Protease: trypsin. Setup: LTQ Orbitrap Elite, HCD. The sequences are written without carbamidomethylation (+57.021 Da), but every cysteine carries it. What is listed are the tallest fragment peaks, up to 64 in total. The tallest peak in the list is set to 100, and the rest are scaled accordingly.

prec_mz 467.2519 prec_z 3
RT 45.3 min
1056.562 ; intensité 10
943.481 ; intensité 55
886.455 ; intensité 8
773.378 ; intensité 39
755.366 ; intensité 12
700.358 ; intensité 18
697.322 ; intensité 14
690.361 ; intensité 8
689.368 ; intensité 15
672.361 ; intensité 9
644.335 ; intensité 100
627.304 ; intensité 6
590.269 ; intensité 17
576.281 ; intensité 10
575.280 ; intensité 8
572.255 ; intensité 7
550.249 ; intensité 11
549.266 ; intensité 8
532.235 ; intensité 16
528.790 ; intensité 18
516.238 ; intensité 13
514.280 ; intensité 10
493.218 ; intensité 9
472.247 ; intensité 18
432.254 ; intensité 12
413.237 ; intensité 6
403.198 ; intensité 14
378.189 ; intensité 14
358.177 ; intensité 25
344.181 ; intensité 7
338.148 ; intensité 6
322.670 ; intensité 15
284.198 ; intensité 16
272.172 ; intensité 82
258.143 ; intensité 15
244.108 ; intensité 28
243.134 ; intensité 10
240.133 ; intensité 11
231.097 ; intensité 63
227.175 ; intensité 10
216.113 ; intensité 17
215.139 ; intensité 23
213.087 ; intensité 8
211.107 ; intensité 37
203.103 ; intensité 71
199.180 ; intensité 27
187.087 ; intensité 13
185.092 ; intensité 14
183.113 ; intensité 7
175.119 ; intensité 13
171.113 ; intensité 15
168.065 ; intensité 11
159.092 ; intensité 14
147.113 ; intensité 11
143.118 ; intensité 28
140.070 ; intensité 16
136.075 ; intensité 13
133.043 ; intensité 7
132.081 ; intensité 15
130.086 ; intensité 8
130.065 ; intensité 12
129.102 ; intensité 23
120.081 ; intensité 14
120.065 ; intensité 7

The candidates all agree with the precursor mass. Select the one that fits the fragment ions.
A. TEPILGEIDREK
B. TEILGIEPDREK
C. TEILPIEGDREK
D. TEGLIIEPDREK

B, TEILGIEPDREK.

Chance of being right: 99%
Peak annotations:
147.113,y(1)
432.254,y(3)
644.335,y(5)
322.670,y(5)++
773.378,y(6)
886.455,y(7)
943.481,y(8)
472.247,y(8)++
1056.562,y(9)
528.790,y(9)++
231.097,b(2)
344.181,b(3)
514.280,b(5)
129.102,y(1)-H2O
130.086,y(1)-NH3
258.143,y(2)-H2O
627.304,y(5)-NH3
755.366,y(6)-H2O
378.189,y(6)-H2O++
213.087,b(2)-H2O
203.103,a(2)
143.118,internal LG-CO
171.113,internal LG
199.180,internal IL-CO
215.139,internal EI-CO
227.175,internal IL
243.134,internal EI
284.198,internal ILG
413.237,internal EILG